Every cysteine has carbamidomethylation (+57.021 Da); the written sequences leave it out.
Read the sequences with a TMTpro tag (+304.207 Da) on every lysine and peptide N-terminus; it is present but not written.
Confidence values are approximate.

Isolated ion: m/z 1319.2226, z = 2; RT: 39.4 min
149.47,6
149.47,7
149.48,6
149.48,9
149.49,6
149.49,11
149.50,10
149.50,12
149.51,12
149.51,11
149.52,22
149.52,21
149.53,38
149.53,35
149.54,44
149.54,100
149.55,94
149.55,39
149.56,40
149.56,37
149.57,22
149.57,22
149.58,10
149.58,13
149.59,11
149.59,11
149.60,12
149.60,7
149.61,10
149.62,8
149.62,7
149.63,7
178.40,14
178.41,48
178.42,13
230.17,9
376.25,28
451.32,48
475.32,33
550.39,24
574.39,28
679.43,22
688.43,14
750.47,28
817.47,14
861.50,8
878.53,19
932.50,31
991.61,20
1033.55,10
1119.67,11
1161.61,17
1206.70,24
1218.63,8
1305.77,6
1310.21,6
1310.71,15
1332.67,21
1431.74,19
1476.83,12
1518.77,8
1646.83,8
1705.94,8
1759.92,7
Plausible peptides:
  AVVNEDTQGNVSQLQAEVK - 99%
Precursor error: +1.5 ppm; Intensity explained: 39%; Cleavages seen: 18 of 18; Taxon: Homo sapiens; Observed mass: 2636.431 Da
What each peak is:
m/z 376.25: b_1
m/z 451.32: y_1
m/z 475.32: b_2
m/z 550.39: y_2
m/z 574.39: b_3
m/z 679.43: y_3
m/z 688.43: b_4
m/z 750.47: y_4
m/z 817.47: b_5
m/z 861.50: y_5-NH3
m/z 878.53: y_5
m/z 932.50: b_6
m/z 991.61: y_6
m/z 1033.55: b_7
m/z 1119.67: y_7
m/z 1161.61: b_8
m/z 1206.70: y_8
m/z 1218.63: b_9
m/z 1305.77: y_9
m/z 1310.21: precursor-H2O++
m/z 1310.71: precursor-NH3++
m/z 1332.67: b_10
m/z 1431.74: b_11
m/z 1476.83: y_11
m/z 1518.77: b_12
m/z 1646.83: b_13
m/z 1705.94: y_13
m/z 1759.92: b_14

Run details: The biological source of the sample is Homo sapiens. Sample details: strain: HCT116; material: cell lysate; extract: soluble fraction after 48-58 °C heat gradient; multiplexed treatments: water control, O-acetyl-ADP-ribose, ADP-ribose, nicotinamide, NAD, AMP (1 mM each). Enzyme used for proteolysis: trypsin. Setup: Orbitrap Fusion Lumos, HCD.